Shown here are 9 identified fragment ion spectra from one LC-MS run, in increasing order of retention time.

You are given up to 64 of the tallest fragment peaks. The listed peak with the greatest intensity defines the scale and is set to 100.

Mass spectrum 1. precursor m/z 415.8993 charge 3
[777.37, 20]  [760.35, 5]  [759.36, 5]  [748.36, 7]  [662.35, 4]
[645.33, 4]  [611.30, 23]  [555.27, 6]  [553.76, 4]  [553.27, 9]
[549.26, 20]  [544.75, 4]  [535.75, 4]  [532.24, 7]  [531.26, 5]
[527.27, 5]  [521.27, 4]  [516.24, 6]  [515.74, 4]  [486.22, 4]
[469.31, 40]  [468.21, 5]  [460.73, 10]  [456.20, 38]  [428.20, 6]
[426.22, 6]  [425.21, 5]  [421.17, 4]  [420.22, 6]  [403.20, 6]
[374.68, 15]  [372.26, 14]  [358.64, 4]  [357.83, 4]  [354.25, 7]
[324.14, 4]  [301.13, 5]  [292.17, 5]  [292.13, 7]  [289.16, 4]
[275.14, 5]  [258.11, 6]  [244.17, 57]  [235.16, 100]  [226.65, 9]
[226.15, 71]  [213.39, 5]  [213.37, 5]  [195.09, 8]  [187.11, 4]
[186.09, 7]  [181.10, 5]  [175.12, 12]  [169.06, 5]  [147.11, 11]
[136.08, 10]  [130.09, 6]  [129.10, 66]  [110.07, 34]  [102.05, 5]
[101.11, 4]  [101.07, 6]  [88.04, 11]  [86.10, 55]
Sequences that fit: {"KYQELDPKPK": "99%"}
Precursor error: -0.3 ppm | Cleavages seen: 8 of 9 | Precursor neutral mass: 1244.676 Da | Residues whose order the peaks leave open: K1-Y2
Peak annotations:
86.10	imm(L/I)
88.04	imm(D)
101.07	imm(Q)
101.11	a1
102.05	imm(E)
129.10	y1-H2O
130.09	y1-NH3
136.08	imm(Y)
147.11	y1
226.15	y2-H2O
235.16	y4++
244.17	y2
258.11	internal QE
275.14	b4++
292.13	internal YQ
292.17	b2
354.25	y3-H2O
372.26	y3
403.20	b3-NH3
420.22	b3
421.17	internal YQE
469.31	y4
531.26	b4-H2O
532.24	b4-NH3
549.26	b4
662.35	b5
759.36	b6-H2O
760.35	b6-NH3
777.37	b6
Apparently also in the isolation window: HGFGGVGQATHGQHNR/4 at m/z 415.70, with y1 175.12, b2 195.09, y2 289.16, y3 426.22, b5 456.20, b6 555.27, y5 611.30, y6 748.36

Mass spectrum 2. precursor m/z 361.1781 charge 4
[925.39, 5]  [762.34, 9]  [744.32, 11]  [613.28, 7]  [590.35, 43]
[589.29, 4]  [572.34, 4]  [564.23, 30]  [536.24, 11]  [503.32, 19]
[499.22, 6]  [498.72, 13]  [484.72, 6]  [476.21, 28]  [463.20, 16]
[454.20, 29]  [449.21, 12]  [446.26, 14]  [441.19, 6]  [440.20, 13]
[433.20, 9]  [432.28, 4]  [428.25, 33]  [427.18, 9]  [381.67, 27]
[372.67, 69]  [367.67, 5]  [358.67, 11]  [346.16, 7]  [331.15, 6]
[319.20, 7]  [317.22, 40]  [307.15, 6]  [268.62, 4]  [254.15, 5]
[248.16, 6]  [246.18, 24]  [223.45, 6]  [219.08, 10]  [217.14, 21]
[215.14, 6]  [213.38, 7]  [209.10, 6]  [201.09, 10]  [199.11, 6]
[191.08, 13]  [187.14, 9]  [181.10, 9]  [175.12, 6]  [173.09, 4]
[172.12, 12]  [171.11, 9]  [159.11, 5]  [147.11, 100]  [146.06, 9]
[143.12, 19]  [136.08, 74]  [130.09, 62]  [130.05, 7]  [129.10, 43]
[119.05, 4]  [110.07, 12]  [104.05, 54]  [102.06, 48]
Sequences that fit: {"MSHAHPTYAEAVK": "99%"}
Precursor error: +0.9 ppm | Cleavages seen: 8 of 12 | Precursor neutral mass: 1440.683 Da | Residues whose order the peaks leave open: M1-S2, H3-H5, P6-T7
Peak annotations:
102.06	imm(E)
104.05	imm(M)
110.07	imm(H)
129.10	y1-H2O
130.09	y1-NH3
136.08	imm(Y)
143.12	internal AV-CO
147.11	y1
159.11	y3++
171.11	internal AV
173.09	internal AE-CO
181.10	internal PT-H2O
191.08	a2
199.11	internal PT
201.09	internal AE
209.10	internal HA
219.08	b2
246.18	y2
317.22	y3
346.16	internal HAH
372.67	b7-H2O++
381.67	b7++
428.25	y4-H2O
446.26	y4
454.20	b8-H2O++
463.20	b8++
498.72	b9++
536.24	a5
564.23	b5
744.32	b7-H2O
762.34	b7
925.39	b8
Apparently also in the isolation window: MSAIATK/2 at m/z 361.20, with y2 248.16, y3 319.20, y4 432.28, y5 503.32, y6 590.35

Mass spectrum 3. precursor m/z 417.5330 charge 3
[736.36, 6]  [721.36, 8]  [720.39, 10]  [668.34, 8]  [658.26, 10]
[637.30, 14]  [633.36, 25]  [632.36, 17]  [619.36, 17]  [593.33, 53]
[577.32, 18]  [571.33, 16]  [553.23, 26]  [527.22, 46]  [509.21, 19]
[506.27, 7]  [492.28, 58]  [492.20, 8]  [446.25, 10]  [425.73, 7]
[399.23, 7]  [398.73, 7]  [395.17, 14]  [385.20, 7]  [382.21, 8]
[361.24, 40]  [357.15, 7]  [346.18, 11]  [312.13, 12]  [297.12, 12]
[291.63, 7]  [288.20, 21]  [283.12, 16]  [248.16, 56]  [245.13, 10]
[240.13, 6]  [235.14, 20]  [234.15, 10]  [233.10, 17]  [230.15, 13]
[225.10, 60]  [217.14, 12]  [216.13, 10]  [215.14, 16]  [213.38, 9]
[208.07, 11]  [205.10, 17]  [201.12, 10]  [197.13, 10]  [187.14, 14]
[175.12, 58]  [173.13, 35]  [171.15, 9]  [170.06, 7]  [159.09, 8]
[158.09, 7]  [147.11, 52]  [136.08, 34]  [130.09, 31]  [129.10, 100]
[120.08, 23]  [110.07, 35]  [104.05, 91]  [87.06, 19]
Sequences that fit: {"SHSTNMTMLTK": "99%"}
Precursor error: -1.9 ppm | Cleavages seen: 8 of 10 | Precursor neutral mass: 1249.577 Da | Residues whose order the peaks leave open: S1-H2, T4-N5
Peak annotations:
87.06	imm(N)
104.05	imm(M)
110.07	imm(H)
129.10	y1-H2O
130.09	y1-NH3
147.11	y1
187.14	internal LT-CO
197.13	internal LT-H2O
205.10	internal MT-CO
215.14	internal LT
217.14	internal ML-CO
225.10	b2
230.15	y2-H2O
233.10	internal MT
245.13	internal ML
248.16	y2
312.13	b3
346.18	internal TML
361.24	y3
395.17	b4-H2O
492.28	y4
509.21	b5-H2O
527.22	b5
593.33	y5
658.26	b6

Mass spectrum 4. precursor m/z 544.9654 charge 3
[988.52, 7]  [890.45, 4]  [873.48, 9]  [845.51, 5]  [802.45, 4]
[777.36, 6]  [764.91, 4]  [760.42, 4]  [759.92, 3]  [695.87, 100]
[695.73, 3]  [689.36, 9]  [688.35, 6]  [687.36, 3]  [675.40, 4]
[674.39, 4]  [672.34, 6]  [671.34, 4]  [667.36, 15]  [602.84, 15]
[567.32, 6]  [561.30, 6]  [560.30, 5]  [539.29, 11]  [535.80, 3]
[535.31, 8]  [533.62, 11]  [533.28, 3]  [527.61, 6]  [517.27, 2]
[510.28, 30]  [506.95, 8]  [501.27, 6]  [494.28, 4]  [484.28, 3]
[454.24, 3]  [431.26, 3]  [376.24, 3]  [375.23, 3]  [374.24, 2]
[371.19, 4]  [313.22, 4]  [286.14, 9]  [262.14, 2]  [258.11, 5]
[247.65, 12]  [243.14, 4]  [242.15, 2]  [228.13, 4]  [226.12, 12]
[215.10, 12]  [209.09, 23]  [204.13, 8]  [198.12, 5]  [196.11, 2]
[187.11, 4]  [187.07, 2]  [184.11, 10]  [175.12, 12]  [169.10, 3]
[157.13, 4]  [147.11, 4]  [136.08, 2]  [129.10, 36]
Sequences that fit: {"NKGEALLIANDYRR": "99%"}
Precursor error: +0.0 ppm | Cleavages seen: 8 of 13 | Precursor neutral mass: 1631.874 Da | Residues whose order the peaks leave open: I8-D11, Y12-R13
Peak annotations:
136.08	imm(Y)
175.12	y1
187.07	internal GE
226.12	b2-NH3
243.14	b2
247.65	y3++
258.11	internal GEA
371.19	internal GEAL
454.24	y7++
494.28	y3
506.95	y13+++
539.29	precursor-NH3+++
561.30	b11-H2O++
567.32	y9++
602.84	y10++
667.36	y11++
687.36	y12-NH3++
695.87	y12++
759.92	y13++
760.42	y13++ isotope
777.36	y6-NH3
890.45	y7-NH3

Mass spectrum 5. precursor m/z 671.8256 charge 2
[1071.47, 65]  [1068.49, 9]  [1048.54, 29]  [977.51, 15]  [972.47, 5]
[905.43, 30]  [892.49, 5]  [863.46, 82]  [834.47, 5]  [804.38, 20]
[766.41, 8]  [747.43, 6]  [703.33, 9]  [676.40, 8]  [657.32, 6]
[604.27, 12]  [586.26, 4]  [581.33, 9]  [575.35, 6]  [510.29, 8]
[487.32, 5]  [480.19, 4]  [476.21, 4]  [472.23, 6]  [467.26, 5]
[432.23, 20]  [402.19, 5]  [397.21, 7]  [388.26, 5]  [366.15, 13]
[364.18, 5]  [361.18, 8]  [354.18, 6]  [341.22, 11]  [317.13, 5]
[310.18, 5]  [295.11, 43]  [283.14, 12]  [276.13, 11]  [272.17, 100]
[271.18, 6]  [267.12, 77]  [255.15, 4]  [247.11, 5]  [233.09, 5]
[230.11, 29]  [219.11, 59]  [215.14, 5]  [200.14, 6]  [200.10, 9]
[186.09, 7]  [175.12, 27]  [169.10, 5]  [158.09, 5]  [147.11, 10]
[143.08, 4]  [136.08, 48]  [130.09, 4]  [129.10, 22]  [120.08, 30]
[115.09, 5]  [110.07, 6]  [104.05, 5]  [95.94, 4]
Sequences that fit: {"YMANPGQALSYK": "99%"}
Precursor error: -1.5 ppm | Cleavages seen: 9 of 11 | Precursor neutral mass: 1341.637 Da | Residues whose order the peaks leave open: Y1-M2, G6-Q7
Peak annotations:
104.05	imm(M)
129.10	y1-H2O
130.09	y1-NH3
136.08	imm(Y)
147.11	y1
267.12	a2
283.14	internal ANP
295.11	b2
310.18	y2
317.13	internal MAN
354.18	internal PGQA
366.15	b3
397.21	y3
432.23	y8++
467.26	internal PGQAL
480.19	b4
510.29	y4
581.33	y5
766.41	y7
863.46	y8
977.51	y9
1048.54	y10
Apparently also in the isolation window: AAGVNITSGGGM(ox)SGSATSVTIR/3 at m/z 670.67, with b2 143.08, y1 175.12, b3 200.10, y5 575.35, y6 676.40, y7 747.43

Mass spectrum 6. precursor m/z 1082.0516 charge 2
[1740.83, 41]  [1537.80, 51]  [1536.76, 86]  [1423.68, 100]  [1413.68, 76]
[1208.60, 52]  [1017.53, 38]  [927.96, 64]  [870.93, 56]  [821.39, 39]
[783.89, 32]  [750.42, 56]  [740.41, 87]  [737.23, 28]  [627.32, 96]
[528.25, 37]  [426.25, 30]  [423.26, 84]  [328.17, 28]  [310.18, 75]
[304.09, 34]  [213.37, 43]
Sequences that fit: {"FKDHVLSQGGTENPMVLYK": "90%"}
Precursor error: +2.6 ppm | Cleavages seen: 8 of 18 | Precursor neutral mass: 2162.089 Da | Residues whose order the peaks leave open: F1-H4, S7-Q8, G9-N13, P14-M15, Y18-K19
Peak annotations:
310.18	y2
328.17	internal PMV
423.26	y3
528.25	b4
627.32	b5
740.41	b6
750.42	y6
821.39	b15++
870.93	b16++
1208.60	y11
1413.68	b13
1423.68	y13
1536.76	y14
1740.83	b16

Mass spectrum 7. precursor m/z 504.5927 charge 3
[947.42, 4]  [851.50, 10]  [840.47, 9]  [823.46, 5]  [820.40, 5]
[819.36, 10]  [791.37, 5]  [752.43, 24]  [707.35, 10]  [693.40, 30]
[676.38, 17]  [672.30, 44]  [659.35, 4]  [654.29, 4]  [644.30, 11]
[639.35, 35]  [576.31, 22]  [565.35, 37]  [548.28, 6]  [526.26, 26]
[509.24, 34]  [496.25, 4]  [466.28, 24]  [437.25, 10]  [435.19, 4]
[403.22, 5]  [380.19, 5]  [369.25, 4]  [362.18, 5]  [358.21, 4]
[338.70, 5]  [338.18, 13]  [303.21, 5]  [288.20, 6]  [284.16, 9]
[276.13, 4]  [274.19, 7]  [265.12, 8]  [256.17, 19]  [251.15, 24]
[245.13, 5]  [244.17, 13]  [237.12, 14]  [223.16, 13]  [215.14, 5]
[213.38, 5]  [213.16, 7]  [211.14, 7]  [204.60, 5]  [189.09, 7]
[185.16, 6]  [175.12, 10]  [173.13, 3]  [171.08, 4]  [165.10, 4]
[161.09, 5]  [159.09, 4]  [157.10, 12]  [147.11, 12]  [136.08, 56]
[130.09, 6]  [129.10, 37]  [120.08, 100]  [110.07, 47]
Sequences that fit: {"HLEEYFQVYRK": "99%"}
Precursor error: -0.4 ppm | Cleavages seen: 9 of 10 | Precursor neutral mass: 1510.756 Da | Residues whose order the peaks leave open: H1-L2
Peak annotations:
110.07	imm(H)
120.08	imm(F)
129.10	y1-H2O
130.09	y1-NH3
136.08	imm(Y)
147.11	y1
223.16	a2
251.15	b2
276.13	internal FQ
303.21	y2
362.18	b3-H2O
380.19	b3
466.28	y3
509.24	b4
565.35	y4
644.30	a5
654.29	b5-H2O
672.30	b5
676.38	y5-NH3
693.40	y5
791.37	a6
819.36	b6
840.47	y6
947.42	b7

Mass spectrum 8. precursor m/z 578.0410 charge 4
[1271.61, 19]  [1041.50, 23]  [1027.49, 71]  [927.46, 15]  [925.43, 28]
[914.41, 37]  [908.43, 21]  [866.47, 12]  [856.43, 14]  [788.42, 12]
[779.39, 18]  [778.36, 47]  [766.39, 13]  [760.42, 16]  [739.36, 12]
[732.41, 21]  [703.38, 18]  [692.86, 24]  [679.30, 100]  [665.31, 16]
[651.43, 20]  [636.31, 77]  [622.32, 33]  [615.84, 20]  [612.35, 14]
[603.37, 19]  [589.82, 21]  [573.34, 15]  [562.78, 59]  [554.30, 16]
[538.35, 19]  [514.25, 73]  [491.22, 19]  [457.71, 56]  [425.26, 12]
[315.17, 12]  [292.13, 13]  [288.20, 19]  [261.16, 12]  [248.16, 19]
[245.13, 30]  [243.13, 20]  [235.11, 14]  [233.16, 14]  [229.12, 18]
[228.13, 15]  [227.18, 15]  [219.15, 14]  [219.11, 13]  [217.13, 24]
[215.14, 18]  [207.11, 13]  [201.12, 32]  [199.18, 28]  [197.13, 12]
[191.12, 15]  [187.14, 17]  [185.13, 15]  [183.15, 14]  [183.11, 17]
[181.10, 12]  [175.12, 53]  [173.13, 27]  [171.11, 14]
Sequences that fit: {"HIRDNYDIPFIFVTSNSDR": "99%"}
Precursor error: +4.9 ppm | Cleavages seen: 10 of 18 | Precursor neutral mass: 2308.135 Da | Residues whose order the peaks leave open: H1-N5, Y6-D7, T14-S15, N16-D18
Peak annotations:
173.13	internal VT-CO
175.12	y1
183.11	internal VT-H2O
201.12	internal VT
217.13	internal PF-CO
229.12	internal DI
233.16	internal FI-CO
245.13	internal PF
261.16	internal FI
457.71	b7++
491.22	y4
514.25	b8++
562.78	b9++
636.31	b5
679.30	y6
692.86	b11++
766.39	b12++
778.36	y7
914.41	b7
925.43	y8
1027.49	b8
1271.61	b10

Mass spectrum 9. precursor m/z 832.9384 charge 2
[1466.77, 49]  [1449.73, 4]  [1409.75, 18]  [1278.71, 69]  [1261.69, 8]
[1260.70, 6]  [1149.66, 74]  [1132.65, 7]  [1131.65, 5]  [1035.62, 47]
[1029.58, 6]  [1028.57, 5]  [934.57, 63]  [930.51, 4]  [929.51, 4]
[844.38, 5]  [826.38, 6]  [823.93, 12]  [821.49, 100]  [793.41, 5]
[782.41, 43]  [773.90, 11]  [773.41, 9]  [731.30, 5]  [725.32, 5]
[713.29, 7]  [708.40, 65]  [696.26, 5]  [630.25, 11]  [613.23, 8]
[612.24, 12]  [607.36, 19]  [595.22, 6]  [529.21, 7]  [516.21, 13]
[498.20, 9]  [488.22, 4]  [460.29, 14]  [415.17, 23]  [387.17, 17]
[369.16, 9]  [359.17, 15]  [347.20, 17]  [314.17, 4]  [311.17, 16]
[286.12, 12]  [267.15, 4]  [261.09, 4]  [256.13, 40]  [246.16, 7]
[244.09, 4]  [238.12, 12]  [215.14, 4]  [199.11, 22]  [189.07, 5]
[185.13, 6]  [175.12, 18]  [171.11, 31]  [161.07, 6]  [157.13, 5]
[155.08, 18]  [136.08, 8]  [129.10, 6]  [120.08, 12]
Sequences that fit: {"TPGMENTIITFLTAR": "99%"}
Precursor error: +1.1 ppm | Cleavages seen: 14 of 14 | Precursor neutral mass: 1663.862 Da | Residues whose order the peaks leave open: none
Peak annotations:
120.08	imm(F)
155.08	internal PG
161.07	internal GM-CO
171.11	a2
175.12	y1
189.07	internal GM
199.11	b2
215.14	internal TI
238.12	b3-H2O
244.09	internal EN
246.16	y2
256.13	b3
261.09	internal ME
286.12	internal PGM
347.20	y3
359.17	a4
369.16	b4-H2O
387.17	b4
415.17	internal PGME
460.29	y4
488.22	a5
498.20	b5-H2O
516.21	b5
529.21	internal PGMEN
607.36	y5
612.24	b6-H2O
613.23	b6-NH3
630.25	b6
708.40	y6
713.29	b7-H2O
731.30	b7
773.41	y14-H2O++
773.90	y14-NH3++
782.41	y14++
821.49	y7
823.93	precursor-H2O++
826.38	b8-H2O
844.38	b8
934.57	y8
1035.62	y9
1131.65	y10-H2O
1132.65	y10-NH3
1149.66	y10
1260.70	y11-H2O
1261.69	y11-NH3
1278.71	y11
1409.75	y12
1449.73	y13-NH3
1466.77	y13

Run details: Organism: Maribacter sp. MAR_2009_72. The sample: strain: MAR_2009_72 (DSM 29384); material: cells; medium: HaHa_100V with 0.3 g/L casamino acids; treatment: galactose; dose: 2 g/L; time: harvest at OD600 0.25. The protease here was trypsin. For these measurements the instrument was Q Exactive HF and fragmentation was done by HCD.